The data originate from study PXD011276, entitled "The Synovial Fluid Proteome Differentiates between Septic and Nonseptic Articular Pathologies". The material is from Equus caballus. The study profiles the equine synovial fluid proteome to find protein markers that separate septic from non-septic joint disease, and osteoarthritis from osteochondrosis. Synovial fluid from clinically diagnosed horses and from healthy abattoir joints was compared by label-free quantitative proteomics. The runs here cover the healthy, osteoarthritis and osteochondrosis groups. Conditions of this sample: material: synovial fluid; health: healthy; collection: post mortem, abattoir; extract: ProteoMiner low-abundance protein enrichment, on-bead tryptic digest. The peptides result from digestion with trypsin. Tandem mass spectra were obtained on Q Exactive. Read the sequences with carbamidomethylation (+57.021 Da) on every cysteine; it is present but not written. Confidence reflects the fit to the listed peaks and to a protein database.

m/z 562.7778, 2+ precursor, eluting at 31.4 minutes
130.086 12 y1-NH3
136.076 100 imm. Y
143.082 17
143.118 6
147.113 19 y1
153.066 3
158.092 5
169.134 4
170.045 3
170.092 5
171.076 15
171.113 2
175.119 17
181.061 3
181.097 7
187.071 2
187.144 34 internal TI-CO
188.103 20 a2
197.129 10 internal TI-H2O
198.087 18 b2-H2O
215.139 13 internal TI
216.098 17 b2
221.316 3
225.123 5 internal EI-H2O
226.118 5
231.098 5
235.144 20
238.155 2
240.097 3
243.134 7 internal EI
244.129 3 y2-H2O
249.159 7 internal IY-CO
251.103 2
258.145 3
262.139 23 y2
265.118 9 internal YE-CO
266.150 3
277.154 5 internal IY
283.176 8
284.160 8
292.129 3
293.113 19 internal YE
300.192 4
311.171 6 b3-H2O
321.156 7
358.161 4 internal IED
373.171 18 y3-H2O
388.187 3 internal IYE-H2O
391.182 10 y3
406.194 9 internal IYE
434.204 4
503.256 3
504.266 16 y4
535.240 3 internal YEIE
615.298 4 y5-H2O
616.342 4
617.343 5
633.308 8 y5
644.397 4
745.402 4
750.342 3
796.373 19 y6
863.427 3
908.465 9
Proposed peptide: NTIYEIEDK, almost certain, 99%
Modifications: none
Elemental formula: C49H77N11O19
Error: +1.2 ppm
Intensity explained: 68%
Cleavages seen: 7 of 8
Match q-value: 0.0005
Order not shown by the fragments: N1-T2